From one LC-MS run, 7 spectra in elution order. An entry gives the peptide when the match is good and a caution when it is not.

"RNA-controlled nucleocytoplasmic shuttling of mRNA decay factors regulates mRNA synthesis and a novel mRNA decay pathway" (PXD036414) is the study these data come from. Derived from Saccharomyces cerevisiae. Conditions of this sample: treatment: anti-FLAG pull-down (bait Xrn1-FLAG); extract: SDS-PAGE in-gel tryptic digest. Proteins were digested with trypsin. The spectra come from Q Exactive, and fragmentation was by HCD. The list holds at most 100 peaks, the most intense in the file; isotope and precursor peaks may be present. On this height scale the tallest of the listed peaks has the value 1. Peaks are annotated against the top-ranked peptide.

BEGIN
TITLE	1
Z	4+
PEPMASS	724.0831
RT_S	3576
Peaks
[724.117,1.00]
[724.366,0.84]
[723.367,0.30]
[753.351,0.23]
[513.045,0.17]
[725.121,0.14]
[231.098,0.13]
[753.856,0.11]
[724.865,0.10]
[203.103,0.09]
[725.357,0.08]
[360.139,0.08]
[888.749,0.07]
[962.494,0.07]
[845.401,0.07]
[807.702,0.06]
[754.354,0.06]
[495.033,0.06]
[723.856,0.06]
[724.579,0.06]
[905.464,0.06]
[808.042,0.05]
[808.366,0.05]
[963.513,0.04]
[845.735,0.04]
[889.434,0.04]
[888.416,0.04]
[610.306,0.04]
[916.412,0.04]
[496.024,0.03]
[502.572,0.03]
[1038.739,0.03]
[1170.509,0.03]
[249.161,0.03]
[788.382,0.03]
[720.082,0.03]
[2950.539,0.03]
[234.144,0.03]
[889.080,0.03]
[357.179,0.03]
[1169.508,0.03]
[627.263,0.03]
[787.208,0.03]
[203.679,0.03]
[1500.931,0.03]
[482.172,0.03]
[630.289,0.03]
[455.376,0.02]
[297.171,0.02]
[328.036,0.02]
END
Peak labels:
- 905.464: y8
- 753.351: y14(2+)
- 502.572: y14(3+)
- 807.702: y22(3+)
- 845.401: y23(3+) +I
- 888.416: y24(3+) +E
- 231.098: b2 +TE
- 360.139: b3 +E
- 630.289: b11(2+)
- 916.412: b25(3+)
- 1170.509: b10-H2O
- 203.103: a2
- 753.856: y14(2+) iso1
- 754.354: y14(2+) iso2
- 808.042: y22(3+) iso1
- 845.735: y23(3+) iso1
- 888.749: y24(3+) iso1
- 889.080: y24(3+) iso2
Call: TEEISQEKENAEPTDSAEATEAEEKK
Confidence: 90%
Other possibilities: -
Elemental formula: C117H189N31O54

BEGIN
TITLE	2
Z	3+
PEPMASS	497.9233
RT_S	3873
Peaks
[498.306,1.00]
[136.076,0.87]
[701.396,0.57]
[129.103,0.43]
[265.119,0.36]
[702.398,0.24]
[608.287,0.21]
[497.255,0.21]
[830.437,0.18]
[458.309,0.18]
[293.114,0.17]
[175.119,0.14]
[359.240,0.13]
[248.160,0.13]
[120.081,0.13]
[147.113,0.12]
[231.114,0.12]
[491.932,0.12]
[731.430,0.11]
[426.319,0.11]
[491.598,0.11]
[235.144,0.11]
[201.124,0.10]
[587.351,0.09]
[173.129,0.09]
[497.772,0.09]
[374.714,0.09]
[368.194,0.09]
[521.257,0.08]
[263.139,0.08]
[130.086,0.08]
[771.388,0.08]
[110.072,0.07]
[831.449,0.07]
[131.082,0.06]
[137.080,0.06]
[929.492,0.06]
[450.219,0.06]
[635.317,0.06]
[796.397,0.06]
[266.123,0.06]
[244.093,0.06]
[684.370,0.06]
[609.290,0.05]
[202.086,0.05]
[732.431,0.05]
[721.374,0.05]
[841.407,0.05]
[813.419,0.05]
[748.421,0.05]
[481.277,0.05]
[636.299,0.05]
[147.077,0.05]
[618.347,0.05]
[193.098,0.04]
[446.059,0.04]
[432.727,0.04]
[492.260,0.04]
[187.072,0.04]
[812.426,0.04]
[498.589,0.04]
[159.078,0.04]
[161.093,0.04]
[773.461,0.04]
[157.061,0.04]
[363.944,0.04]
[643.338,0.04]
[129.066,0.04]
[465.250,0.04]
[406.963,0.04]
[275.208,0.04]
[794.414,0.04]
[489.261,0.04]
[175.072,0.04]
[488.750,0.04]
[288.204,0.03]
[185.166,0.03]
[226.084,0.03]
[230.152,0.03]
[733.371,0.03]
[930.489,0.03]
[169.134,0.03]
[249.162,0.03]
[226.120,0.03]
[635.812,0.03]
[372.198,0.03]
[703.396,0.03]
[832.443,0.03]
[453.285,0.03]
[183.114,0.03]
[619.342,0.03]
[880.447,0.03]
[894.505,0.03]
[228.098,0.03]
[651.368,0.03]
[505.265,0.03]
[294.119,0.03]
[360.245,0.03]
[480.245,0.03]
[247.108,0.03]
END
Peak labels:
- 147.113: y1 +K
- 248.160: y2 +T
- 450.219: y4 +SD
- 521.257: y5 +A
- 608.287: y6 +S
- 721.374: y7 +L
- 771.388: b7
- 129.103: y1-H2O
- 130.086: y1-NH3
- 230.152: y2-H2O
- 249.162: y2 iso1
- 609.290: y6 iso1
Call: LKDEVGELSASDTK
Confidence: 90%
Other possibilities: -
Elemental formula: C62H106N16O26
Looks chimeric with: YENEVALR [z=2] - y1 175.119, y2 288.204, b2 293.114, y3 359.240, y4 458.309, y5 587.351, y6 701.396, y7 830.437

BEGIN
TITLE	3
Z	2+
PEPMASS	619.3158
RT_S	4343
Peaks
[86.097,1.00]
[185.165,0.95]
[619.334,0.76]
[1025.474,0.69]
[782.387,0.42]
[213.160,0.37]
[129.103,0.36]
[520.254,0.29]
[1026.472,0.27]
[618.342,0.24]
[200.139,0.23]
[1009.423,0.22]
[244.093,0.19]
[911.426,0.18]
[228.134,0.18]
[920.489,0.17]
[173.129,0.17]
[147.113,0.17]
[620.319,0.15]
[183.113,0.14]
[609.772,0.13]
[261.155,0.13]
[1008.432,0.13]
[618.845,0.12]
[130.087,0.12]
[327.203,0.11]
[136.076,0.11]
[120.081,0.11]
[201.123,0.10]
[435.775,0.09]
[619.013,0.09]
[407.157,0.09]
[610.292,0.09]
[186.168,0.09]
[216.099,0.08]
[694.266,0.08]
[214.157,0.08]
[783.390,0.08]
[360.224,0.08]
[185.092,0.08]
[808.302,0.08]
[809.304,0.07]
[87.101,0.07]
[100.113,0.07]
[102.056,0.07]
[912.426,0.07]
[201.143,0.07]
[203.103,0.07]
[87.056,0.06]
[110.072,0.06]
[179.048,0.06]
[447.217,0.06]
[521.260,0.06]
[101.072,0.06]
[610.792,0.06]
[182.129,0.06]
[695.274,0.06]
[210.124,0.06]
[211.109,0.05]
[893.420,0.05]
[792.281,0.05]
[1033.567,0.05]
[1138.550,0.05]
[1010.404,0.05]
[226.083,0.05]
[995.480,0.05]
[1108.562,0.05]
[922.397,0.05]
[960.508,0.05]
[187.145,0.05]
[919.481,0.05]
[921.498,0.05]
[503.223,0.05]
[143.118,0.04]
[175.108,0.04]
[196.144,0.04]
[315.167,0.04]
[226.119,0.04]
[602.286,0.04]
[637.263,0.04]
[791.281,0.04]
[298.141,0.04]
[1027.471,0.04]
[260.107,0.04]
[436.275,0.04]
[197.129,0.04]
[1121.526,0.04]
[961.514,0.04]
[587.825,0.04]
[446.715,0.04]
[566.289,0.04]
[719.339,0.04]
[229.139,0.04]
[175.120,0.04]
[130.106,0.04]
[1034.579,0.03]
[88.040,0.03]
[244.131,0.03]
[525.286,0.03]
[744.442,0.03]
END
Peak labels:
- 147.113: y1 +K
- 261.155: y2 +N
- 360.224: y3 +V
- 520.254: y4 +C[Carbamidomethyl]
- 782.387: y6 +YV
- 911.426: y7 +E
- 1025.474: y8 +N
- 1138.550: y9 +L
- 213.160: b2 +VL
- 327.203: b3 +N
- 129.103: y1-H2O
- 130.087: y1-NH3
- 244.131: y2-NH3
- 893.420: y7-H2O
- 447.217: y7-H2O(2+)
- 1121.526: y9-NH3
- 602.286: b5-NH3
- 185.165: a2
- 200.139: LN-CO internal
- 216.099: NE-CO internal
- 226.083: NE-H2O internal
- 228.134: LN internal
- 244.093: NE internal
- 260.107: VC[Carbamidomethyl] internal
- 407.157: NEY internal
- 86.097: Imm-L/I
- 87.056: Imm-N
- 102.056: Imm-E
- 136.076: Imm-Y
- 87.101: Imm-L/I iso1
- 130.106: y1-H2O iso1
- 186.168: a2 iso1
- 201.143: LN-CO internal iso1
- 229.139: LN internal iso1
- 521.260: y4 iso1
- 783.390: y6 iso1
- 912.426: y7 iso1
- 1026.472: y8 iso1
- 1027.471: y8 iso2
Call: VLNEYVC[Carbamidomethyl]VNK
Confidence: 99%
Other possibilities: -
Elemental formula: C54H88N14O17S

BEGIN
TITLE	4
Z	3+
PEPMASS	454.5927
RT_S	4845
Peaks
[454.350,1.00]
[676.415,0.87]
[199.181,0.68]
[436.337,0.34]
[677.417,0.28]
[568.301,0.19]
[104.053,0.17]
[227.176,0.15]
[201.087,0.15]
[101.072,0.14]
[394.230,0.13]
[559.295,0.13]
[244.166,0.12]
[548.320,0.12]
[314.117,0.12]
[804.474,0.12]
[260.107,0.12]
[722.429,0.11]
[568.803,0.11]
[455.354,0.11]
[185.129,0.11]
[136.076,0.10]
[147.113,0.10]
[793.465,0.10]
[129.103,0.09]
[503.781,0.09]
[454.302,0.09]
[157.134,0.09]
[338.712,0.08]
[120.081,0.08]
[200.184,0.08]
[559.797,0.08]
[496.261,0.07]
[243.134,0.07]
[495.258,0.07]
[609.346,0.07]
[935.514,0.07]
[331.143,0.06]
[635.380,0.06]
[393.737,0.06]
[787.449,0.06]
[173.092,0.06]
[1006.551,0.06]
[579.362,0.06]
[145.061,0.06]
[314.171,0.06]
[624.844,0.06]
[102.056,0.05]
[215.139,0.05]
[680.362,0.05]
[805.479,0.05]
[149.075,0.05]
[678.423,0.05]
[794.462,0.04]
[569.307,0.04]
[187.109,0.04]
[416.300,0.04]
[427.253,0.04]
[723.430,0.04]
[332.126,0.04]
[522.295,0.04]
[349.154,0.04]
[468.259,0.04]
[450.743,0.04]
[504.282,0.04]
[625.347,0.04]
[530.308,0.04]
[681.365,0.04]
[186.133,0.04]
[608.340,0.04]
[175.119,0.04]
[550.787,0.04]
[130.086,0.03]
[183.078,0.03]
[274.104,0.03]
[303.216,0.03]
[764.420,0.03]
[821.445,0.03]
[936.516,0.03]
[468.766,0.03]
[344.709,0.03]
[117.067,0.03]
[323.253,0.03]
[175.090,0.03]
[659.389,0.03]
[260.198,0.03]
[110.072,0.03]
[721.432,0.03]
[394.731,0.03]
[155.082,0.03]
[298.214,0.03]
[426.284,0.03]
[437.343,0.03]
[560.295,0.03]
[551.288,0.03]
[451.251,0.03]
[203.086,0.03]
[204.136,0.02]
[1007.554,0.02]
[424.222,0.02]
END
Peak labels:
- 147.113: y1 +K
- 303.216: y2 +R
- 416.300: y3 +L
- 579.362: y4 +Y
- 676.415: y5 +P
- 338.712: y5(2+)
- 804.474: y6 +Q
- 935.514: y7 +M
- 468.259: y7(2+)
- 1006.551: y8 +A
- 503.781: y8(2+)
- 568.301: y9(2+) +E
- 624.844: y10(2+) +I
- 227.176: b2 +LI
- 427.253: b4 +EA
- 129.103: y1-H2O
- 130.086: y1-NH3
- 659.389: y5-NH3
- 787.449: y6-NH3
- 394.230: y6-NH3(2+)
- 559.295: y9-H2O(2+)
- 199.181: a2
- 173.092: EA-CO internal
- 175.090: AM-CO internal
- 183.078: EA-H2O internal
- 201.087: EA internal
- 203.086: AM internal
- 215.139: IE-CO internal
- 243.134: IE internal
- 260.107: MQ internal
- 314.117: EAM-H2O internal
- 314.171: IEA internal
- 331.143: AMQ internal
- 332.126: EAM internal
- 530.308: PYLR internal
- 101.072: Imm-Q
- 102.056: Imm-E
- 104.053: Imm-M
- 136.076: Imm-Y
- 200.184: a2 iso1
- 394.731: y6-NH3(2+) iso1
- 504.282: y8(2+) iso1
- 559.797: y9-H2O(2+) iso1
- 560.295: y9-H2O(2+) iso2
- 568.803: y9(2+) iso1
- 569.307: y9(2+) iso2
- 625.347: y10(2+) iso1
- 677.417: y5 iso1
- 678.423: y5 iso2
- 805.479: y6 iso1
- 936.516: y7 iso1
- 1007.554: y8 iso1
Call: LIEAMQPYLRK
Confidence: 99%
Other possibilities: -
Elemental formula: C62H104N16O16S

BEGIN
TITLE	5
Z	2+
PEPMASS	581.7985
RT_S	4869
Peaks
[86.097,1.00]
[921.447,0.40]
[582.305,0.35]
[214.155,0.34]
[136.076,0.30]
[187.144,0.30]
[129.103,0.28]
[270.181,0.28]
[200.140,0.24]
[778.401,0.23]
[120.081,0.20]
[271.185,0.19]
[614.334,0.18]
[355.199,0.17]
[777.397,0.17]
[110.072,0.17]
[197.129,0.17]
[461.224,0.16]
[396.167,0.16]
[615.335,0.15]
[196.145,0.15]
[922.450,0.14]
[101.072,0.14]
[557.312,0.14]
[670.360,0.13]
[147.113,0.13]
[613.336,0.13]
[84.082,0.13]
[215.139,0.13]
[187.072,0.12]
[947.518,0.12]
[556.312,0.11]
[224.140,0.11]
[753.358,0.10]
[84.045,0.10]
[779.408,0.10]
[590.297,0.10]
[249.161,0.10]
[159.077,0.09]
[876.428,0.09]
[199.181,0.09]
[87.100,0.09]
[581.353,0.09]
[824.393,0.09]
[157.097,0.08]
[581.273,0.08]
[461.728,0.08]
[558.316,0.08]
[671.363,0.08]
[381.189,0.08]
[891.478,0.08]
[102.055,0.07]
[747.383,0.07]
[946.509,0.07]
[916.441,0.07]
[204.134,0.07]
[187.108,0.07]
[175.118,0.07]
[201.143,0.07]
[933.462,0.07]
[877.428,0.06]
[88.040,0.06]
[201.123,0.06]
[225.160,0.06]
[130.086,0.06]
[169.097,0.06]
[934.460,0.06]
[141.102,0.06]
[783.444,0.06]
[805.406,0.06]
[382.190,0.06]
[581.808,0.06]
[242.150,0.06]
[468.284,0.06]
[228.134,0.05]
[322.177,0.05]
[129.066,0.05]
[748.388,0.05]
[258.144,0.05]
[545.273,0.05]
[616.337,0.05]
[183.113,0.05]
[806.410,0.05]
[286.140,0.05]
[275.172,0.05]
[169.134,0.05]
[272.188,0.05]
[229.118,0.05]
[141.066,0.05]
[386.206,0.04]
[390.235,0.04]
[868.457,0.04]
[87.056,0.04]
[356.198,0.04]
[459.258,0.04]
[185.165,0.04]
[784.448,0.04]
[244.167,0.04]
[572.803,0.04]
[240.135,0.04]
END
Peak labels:
- 147.113: y1 +K
- 275.172: y2 +Q
- 590.297: y4 +WE
- 753.358: y5 +Y
- 824.393: y6 +A
- 921.447: y7 +P
- 461.224: y7(2+)
- 242.150: b2 +QL
- 129.103: y1-H2O
- 130.086: y1-NH3
- 258.144: y2-NH3
- 386.206: y3-H2O
- 224.140: b2-H2O
- 322.177: b3-NH3
- 101.072: a1
- 214.155: a2
- 84.045: Imm-E-H2O
- 84.082: Imm-K-NH3
- 86.097: Imm-L/I
- 102.055: Imm-E
- 136.076: Imm-Y
- 87.100: Imm-L/I iso1
- 461.728: y7(2+) iso1
- 922.450: y7 iso1
Call: QLPAYWEQK
Confidence: 99%
Other possibilities: -
Elemental formula: C55H79N13O15

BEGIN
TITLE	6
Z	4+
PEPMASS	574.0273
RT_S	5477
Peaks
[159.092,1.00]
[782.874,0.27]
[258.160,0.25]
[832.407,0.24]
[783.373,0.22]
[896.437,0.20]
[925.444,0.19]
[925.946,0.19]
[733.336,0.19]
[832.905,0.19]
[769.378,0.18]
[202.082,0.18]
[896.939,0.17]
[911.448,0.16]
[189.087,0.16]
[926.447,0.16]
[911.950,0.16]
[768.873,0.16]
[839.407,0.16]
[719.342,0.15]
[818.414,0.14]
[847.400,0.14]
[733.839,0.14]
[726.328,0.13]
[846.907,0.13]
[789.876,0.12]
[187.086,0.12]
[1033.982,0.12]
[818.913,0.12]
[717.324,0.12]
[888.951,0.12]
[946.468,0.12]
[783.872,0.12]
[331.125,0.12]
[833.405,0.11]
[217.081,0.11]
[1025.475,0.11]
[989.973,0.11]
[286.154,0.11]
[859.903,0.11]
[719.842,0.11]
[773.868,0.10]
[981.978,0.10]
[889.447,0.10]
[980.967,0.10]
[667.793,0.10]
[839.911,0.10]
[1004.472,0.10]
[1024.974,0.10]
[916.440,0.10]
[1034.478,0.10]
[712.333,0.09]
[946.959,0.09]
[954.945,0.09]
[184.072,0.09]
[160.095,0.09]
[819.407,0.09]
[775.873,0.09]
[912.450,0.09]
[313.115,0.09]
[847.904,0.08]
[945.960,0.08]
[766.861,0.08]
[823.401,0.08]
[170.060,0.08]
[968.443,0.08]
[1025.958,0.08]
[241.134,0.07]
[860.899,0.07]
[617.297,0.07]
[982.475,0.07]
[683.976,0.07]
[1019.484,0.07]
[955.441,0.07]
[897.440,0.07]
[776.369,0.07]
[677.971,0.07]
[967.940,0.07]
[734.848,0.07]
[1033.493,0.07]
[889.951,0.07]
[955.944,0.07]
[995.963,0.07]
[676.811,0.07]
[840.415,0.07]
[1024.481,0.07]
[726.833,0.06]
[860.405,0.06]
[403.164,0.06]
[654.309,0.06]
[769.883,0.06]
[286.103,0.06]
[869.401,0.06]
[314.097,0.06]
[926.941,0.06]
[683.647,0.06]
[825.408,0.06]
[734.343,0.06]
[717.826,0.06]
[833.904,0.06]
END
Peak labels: nothing assigned
Call: unidentified

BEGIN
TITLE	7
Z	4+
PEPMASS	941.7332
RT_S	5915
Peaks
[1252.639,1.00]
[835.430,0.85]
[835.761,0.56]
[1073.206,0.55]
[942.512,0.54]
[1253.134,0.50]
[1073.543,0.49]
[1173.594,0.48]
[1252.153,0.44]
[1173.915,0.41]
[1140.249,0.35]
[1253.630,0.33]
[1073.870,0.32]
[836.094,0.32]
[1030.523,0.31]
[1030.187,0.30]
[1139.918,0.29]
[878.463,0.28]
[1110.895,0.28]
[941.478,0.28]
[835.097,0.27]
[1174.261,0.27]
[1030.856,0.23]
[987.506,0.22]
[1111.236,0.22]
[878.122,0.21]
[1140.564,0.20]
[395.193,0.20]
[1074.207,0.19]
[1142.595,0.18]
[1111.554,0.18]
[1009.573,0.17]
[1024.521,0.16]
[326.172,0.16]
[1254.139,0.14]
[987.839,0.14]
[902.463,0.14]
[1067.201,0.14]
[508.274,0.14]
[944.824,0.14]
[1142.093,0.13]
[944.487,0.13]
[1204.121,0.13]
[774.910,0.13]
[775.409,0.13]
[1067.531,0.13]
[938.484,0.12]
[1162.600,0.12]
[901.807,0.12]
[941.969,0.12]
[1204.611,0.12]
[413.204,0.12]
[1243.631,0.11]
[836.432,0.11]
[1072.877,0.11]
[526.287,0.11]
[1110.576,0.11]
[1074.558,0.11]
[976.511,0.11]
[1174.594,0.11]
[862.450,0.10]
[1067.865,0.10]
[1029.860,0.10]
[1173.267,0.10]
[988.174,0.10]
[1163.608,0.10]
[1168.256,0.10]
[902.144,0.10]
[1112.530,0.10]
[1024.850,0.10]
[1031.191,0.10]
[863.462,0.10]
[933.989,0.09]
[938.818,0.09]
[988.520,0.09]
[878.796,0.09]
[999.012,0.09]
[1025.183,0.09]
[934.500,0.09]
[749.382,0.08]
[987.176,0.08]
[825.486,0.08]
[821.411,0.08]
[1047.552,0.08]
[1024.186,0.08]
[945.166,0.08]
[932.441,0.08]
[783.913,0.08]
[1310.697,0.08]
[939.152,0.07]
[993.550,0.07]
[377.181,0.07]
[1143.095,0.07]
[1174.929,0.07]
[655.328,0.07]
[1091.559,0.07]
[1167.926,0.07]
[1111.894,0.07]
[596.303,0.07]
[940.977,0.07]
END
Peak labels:
- 749.382: y7
- 862.450: y8 +L
- 1162.600: y11 +GDK
- 655.328: y12(2+) +F
- 933.989: y17(2+)
- 1140.564: b31(3+)
- 1173.594: b32(3+) +V
- 326.172: b3-H2O
- 413.204: b4-H2O
- 526.287: b5-H2O
- 1112.530: b10-NH3
- 1163.608: y11 iso1
Call: ELTSLEQEQAKTPQANELLTETFGDKLESSTVAR
Confidence: 90%
Other possibilities: -
Elemental formula: C160H263N43O61